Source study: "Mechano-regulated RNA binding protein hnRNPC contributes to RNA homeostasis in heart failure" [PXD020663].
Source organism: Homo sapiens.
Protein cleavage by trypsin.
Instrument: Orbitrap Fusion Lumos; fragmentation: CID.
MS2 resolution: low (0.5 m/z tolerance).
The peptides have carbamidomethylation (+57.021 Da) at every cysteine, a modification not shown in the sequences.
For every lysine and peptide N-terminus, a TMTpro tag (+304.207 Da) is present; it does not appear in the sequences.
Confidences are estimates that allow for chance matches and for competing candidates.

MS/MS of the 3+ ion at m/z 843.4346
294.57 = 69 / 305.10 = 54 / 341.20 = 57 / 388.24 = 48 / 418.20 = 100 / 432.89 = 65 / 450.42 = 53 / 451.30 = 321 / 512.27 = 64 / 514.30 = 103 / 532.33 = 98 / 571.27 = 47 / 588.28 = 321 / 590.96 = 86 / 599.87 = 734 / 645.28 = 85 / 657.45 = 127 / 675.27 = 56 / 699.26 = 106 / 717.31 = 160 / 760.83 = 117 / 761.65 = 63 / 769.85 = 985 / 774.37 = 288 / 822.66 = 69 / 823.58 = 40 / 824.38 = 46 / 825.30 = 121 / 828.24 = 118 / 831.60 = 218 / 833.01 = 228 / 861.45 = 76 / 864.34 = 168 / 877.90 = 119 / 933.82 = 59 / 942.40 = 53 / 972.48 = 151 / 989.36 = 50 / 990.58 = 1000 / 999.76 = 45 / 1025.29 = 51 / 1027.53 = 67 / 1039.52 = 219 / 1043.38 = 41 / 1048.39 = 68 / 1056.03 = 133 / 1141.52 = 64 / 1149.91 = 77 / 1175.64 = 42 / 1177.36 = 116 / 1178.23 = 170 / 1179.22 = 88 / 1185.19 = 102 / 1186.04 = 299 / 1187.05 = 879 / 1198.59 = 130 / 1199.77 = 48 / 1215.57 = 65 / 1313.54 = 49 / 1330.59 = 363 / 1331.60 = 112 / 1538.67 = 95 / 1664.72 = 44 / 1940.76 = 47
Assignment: INLESEPQDGNYFEHK (prob. 99%)
PTMs: only the fixed ones
Chemical formula: C100[13C]14H172N24[15N]4O36
Theoretical neutral mass: 2527.2840 Da
Error: -0.8 ppm
Intensity explained: 61%
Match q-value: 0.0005
Species: Homo sapiens
Measured neutral mass: 2527.282 Da
Residues the ladder does not order: P7-Q8
Peak labels:
- y2^2, 294.57
- b1, 418.20
- y1, 451.30
- b2-18 or y5^2, 514.30
- b2, 532.33
- y2, 588.28
- b3, 645.28
- y8^2, 657.45
- y3-18, 699.26
- y3, 717.31
- y10-18^2, 760.83
- y10^2, 769.85
- b4, 774.37
- y11-18^2, 825.30
- b12^2, 833.01
- b5, 861.45
- y4, 864.34
- y12^2, 877.90
- y13^2, 942.40
- b6-18, 972.48
- b6, 990.58
- y5, 1027.53
- b15^2, 1039.52
- y15^2, 1056.03
- y6, 1141.52
- y7, 1198.59
- y7+i, 1199.77
- b8, 1215.57
- y8, 1313.54
- b9, 1330.59
- b9+i, 1331.60
- y10, 1538.67
- b12, 1664.72
- b14, 1940.76